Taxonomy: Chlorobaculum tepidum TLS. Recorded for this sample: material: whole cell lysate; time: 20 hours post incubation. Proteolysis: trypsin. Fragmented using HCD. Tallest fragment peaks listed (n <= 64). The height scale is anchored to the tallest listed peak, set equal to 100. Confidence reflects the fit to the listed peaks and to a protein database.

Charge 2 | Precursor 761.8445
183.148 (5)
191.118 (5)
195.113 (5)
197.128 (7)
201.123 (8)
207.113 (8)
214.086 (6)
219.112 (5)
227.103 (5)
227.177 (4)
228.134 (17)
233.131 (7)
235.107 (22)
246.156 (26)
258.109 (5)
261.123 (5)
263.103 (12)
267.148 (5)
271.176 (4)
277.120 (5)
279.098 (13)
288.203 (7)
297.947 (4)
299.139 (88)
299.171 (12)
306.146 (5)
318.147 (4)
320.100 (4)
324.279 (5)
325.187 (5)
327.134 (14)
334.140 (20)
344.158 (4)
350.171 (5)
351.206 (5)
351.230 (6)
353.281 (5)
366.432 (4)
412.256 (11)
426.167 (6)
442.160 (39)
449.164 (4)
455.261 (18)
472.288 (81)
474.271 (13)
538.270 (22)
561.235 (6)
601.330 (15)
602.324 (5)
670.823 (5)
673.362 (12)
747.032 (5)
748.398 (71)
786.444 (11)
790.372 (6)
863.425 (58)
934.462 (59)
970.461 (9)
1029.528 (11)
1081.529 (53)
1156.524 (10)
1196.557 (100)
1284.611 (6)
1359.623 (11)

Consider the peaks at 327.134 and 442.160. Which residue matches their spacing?
The spacing of 115.026 matches aspartate (D), whose residue mass is 115.027.

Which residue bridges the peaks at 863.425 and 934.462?
Delta = 71.037; match: alanine (A) (residue mass 71.037).

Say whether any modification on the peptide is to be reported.
No, nothing to report.

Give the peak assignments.
m/z 1196.557: y10
m/z 299.139: a2
m/z 472.288: y4
m/z 748.398: y6
m/z 934.462: y8
m/z 863.425: y7
m/z 1081.529: y9
m/z 442.160: b3
m/z 235.107: internal DF-CO
m/z 334.140: internal DFA
m/z 455.261: y4-NH3
m/z 601.330: y5
m/z 327.134: b2
m/z 279.098: internal YD
m/z 263.103: internal DF
m/z 1359.623: y11
m/z 201.123: internal SI
m/z 288.203: y2
m/z 426.167: internal YDF
m/z 277.120: internal FE
m/z 191.118: internal FA-CO
m/z 219.112: internal FA
m/z 227.103: internal EP
m/z 449.164: internal DFAD
m/z 271.176: y2-NH3

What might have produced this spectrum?
YYDFADFEPSIR
Confidence in the match: almost certain, 99%
Other possibilities: none